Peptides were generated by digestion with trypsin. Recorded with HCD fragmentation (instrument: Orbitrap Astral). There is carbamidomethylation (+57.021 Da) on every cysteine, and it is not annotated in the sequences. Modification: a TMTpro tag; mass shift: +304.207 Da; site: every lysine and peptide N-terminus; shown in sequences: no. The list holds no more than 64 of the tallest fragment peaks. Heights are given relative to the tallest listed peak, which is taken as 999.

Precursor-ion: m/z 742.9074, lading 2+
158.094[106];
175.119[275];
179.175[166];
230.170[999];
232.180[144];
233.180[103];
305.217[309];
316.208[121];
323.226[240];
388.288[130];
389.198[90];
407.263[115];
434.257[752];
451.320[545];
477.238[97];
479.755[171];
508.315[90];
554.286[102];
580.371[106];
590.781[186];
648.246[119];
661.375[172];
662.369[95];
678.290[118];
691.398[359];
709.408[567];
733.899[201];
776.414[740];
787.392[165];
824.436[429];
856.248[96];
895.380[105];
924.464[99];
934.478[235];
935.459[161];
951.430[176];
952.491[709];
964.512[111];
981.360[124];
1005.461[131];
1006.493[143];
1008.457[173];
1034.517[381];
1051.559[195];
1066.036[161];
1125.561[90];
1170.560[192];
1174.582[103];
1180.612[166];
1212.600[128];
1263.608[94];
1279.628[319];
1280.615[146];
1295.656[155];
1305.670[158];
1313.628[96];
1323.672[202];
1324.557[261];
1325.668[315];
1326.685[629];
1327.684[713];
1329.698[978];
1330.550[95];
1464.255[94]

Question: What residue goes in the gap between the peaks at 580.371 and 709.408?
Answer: The difference is 129.037, which corresponds to glutamate (E), residue mass 129.043.

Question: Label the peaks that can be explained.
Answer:
451.320	y1
580.371	y2
709.408	y3
824.436	y4
952.491	y5
1051.559	y6
434.257	b1
661.375	b3
776.414	b4
691.398	y3-18
934.478	y5-18
935.459	y5-17
733.899	p-18^2
305.217	cleaved tag

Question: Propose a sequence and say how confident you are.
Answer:
1. EVQDEEK | 99%

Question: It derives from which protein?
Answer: NAD(P)H dehydrogenase [quinone] 1 (NQO1, P15559), residues 242 to 248.

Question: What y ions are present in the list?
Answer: y1, y2, y3, y4, y5 and y6.

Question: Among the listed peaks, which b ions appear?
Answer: b1, b3 and b4.

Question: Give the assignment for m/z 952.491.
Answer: Peak at m/z 952.491, assigned y5: the last 5 residues (QDEEK), charge 1+.